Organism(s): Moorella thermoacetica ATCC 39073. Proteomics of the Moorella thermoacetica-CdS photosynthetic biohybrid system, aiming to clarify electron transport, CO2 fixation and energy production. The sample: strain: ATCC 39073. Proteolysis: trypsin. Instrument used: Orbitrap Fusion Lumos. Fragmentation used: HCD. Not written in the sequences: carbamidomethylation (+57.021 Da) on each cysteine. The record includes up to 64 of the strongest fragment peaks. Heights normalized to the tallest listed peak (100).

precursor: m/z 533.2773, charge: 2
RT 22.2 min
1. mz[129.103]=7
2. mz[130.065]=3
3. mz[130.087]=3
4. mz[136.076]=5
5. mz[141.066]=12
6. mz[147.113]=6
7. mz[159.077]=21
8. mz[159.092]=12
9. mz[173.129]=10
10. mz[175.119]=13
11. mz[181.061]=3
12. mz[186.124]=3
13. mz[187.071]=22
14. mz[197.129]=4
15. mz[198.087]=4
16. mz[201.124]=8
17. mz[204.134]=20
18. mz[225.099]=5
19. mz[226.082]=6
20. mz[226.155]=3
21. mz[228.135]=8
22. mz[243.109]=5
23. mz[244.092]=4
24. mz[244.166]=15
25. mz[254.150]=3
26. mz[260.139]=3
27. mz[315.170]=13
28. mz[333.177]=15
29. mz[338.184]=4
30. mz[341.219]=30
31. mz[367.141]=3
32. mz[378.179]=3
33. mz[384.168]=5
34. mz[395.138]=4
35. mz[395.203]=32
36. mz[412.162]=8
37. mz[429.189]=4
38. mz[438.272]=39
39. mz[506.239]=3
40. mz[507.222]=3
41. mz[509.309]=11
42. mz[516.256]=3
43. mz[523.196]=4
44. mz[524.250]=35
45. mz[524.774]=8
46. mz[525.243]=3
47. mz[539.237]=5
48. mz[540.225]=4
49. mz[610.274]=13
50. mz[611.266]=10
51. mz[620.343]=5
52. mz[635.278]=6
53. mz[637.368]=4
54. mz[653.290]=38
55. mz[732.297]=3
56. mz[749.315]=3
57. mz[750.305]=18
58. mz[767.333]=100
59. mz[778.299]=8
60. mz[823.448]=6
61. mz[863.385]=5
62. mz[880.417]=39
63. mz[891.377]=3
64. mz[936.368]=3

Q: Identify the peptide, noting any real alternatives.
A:
1. QNWQAPPPK | 99%

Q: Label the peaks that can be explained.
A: y1 at 147.113, y2 at 244.166, y3 at 341.219, y4 at 438.272, y5 at 509.309, y6 at 637.368, y7 at 823.448, b2 at 243.109, b3 at 429.189, y1-H2O at 129.103, y1-NH3 at 130.087, y2-H2O at 226.155, y6-NH3 at 620.343, b2-H2O at 225.099, b2-NH3 at 226.082, b3-NH3 at 412.162, b4-H2O at 539.237, b4-NH3 at 540.225, b5-H2O at 610.274, Imm-W at 159.092
Probably mixed in: GEINEEGYR (2+, m/z 533.74): y1 at 175.119, b2 at 187.071, y2 at 338.184, y3 at 395.203, y4 at 524.250, y5 at 653.290, y6 at 767.333, y7 at 880.417